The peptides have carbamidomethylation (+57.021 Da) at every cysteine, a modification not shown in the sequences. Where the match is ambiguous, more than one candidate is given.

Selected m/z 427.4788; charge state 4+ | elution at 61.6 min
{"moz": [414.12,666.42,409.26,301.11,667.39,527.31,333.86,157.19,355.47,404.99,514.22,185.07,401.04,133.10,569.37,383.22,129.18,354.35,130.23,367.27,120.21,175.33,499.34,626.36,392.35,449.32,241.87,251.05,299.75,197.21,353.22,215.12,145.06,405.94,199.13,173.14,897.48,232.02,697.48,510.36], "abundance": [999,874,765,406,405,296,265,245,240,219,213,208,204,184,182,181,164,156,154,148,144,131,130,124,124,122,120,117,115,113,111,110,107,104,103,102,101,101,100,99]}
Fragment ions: 301.11 (b2), 333.86 (y5^2), 383.22 (y3), 414.12 (b3), 449.32 (y7^2), 499.34 (a4), 527.31 (b4), 569.37 (y4), 626.36 (b5), 666.42 (y5), 667.39 (y5 iso1), 697.48 (b6), 897.48 (y7)
Candidate: YHLIVALACPWAHR, 0.99
Chemical formula: C80H119N23O17S
Theoretical neutral mass: 1705.8875 Da
Intensity explained: 48%
Backbone bonds with an ion: 9 of 13
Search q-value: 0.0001
Residues whose order the peaks leave open: Y1-H2, A8-C9, A12-R14

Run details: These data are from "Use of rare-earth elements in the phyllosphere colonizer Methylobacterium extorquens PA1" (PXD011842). Organism: Methylorubrum extorquens PA1. Conditions of this sample: strain: PA1; material: bacterial cells. Protease used: trypsin. The instrument was Orbitrap Fusion, and the fragmentation method was HCD. Expect fragment mass errors of up to 0.5 m/z.